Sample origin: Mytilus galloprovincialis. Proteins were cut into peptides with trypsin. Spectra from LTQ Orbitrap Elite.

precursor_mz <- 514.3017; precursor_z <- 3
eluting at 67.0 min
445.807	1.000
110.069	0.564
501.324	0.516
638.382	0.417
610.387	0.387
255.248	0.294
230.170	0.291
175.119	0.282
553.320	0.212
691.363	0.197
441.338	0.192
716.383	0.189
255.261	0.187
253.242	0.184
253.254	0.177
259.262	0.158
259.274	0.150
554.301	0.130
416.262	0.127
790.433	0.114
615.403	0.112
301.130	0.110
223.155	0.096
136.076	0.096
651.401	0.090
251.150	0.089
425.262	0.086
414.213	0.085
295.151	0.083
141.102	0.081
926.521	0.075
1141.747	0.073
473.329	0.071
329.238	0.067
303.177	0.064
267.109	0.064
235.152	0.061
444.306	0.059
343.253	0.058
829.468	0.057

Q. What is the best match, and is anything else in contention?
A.
1. (tmt)-ITGHLVHELHR, very strong, 99%

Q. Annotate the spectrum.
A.
110.069  H immonium
175.119  y1
230.170  intact tag
295.151  y2-NH3
343.253  b1
425.262  y3
444.306  b2
473.329  a3
501.324  b3
554.301  y4
610.387  a4
638.382  b4
691.363  y5
790.433  y6

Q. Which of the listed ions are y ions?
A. y1, y3, y4, y5 and y6.